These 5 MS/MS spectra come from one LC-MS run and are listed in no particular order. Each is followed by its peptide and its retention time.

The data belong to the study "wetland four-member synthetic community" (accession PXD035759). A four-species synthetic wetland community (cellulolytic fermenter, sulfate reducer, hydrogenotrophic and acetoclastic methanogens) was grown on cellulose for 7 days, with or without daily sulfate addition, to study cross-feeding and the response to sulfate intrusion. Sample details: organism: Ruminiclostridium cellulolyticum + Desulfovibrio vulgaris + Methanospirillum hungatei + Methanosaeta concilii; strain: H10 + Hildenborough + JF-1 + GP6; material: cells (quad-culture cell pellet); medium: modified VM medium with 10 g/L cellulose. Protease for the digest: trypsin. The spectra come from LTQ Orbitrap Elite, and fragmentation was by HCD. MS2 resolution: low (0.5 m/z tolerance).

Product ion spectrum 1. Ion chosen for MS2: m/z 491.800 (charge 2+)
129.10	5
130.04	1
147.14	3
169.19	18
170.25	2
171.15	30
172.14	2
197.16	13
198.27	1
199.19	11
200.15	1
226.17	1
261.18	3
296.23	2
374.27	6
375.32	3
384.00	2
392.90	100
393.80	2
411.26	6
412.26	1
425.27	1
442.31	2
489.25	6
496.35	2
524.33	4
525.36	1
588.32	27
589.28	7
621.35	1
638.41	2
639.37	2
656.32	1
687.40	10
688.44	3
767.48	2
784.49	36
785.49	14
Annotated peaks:
y1: 147.14
y2: 261.18
y3: 374.27
y4: 489.25
y5: 588.32
y6: 687.40
y7: 784.49
y7^2+: 392.90
y8^2+: 442.31
b2: 199.19
b3: 296.23
y1-H2O: 129.10
a2: 171.15
y5 iso1: 589.28
y6 iso1: 688.44
y7 iso1: 785.49
Leading candidate: VVPVVDLNK (very high)
Elution time: 24.5 minutes

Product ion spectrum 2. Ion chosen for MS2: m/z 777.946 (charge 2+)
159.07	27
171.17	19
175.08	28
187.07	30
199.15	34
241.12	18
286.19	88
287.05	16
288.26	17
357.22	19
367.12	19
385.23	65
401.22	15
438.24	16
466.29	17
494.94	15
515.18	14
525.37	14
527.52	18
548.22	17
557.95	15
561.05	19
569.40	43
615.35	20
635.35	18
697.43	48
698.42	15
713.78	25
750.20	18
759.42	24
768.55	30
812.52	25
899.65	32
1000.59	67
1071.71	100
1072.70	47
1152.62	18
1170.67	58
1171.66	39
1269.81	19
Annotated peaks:
y1: 175.08
y2: 288.26
y3: 401.22
y5: 569.40
y6: 697.43
y7: 812.52
y8: 899.65
y9: 1000.59
y10: 1071.71
y11: 1170.67
y12: 1269.81
y12^2+: 635.35
b2: 187.07
b3: 286.19
b4: 385.23
y11-H2O: 1152.62
b4-H2O: 367.12
b5-H2O: 466.29
a2: 159.07
a4: 357.22
y10-H2O^2+ or a6: 527.52
y6 iso1: 698.42
y10 iso1: 1072.70
y11 iso1: 1171.66
Leading candidate: SVVVVATSDQPALIR (very high)
Elution time: 34.2 minutes

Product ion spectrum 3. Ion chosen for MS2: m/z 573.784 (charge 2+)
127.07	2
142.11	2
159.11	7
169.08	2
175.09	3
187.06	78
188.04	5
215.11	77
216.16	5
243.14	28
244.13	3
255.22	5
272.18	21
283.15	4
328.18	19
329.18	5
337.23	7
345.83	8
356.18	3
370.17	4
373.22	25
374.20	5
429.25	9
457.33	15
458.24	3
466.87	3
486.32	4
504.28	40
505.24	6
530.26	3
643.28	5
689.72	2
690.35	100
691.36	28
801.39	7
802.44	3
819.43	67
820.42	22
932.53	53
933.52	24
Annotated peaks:
y1: 175.09
y2: 272.18
y3: 373.22
y4: 504.28
y5: 690.35
y5^2+: 345.83
y6: 819.43
y7: 932.53
y7^2+: 466.87
b2: 215.11
b3: 328.18
b4: 457.33
b5: 643.28
y2-NH3: 255.22
y3-NH3: 356.18
y4-H2O: 486.32
y6-H2O: 801.39
a2: 187.06
a4: 429.25
Imm-W: 159.11
y3 iso1: 374.20
b4 iso1: 458.24
y4 iso1: 505.24
y5 iso1: 691.36
y6 iso1: 820.42
y7 iso1: 933.52
Leading candidate: DVLEWMTPR (very high)
Elution time: 46.3 minutes

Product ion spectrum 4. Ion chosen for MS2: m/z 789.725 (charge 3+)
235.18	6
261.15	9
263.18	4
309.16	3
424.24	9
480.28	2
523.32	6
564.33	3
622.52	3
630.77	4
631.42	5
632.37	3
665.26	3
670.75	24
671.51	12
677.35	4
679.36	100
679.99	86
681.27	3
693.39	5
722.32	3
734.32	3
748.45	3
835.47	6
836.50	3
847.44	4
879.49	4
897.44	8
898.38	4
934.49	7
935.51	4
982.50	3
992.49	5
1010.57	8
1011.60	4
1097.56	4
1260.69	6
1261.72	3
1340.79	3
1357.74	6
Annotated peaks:
y2: 261.15
y3: 424.24
y4: 523.32
y6: 693.39
y12: 1260.69
y12^2+: 630.77
y13: 1357.74
y13^2+: 679.36
b2: 263.18
b5: 564.33
b6: 677.35
b8: 897.44
b9: 1010.57
b8-H2O: 879.49
a2: 235.18
a9: 982.50
y13-NH3^2+ or y13-H2O^2+: 670.75
b8 iso1: 898.38
b9 iso1: 1011.60
y12 iso1: 1261.72
Leading candidate: YVGEDIYGIPPNGNGQGIVYNK (very high)
Elution time: 40.1 minutes

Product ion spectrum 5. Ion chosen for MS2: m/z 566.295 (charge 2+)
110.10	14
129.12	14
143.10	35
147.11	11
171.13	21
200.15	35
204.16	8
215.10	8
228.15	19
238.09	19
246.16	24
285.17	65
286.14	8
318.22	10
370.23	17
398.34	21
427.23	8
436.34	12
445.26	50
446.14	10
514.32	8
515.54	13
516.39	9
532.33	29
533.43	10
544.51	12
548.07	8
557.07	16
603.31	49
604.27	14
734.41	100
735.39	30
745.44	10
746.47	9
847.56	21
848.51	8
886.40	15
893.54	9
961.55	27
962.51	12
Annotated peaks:
y1: 147.11
y2: 204.16
y5: 445.26
y6: 532.33
y7: 603.31
y8: 734.41
y9: 847.56
y10: 961.55
b2: 171.13
b3: 285.17
b4: 398.34
y1-H2O: 129.12
y5-H2O: 427.23
y6-H2O: 514.32
a2: 143.10
a4: 370.23
y5 iso1: 446.14
y6 iso1: 533.43
y7 iso1: 604.27
y8 iso1: 735.39
y9 iso1: 848.51
y10 iso1: 962.51
Leading candidate: AVNIMASPGSGK (very high)
Elution time: 17.7 minutes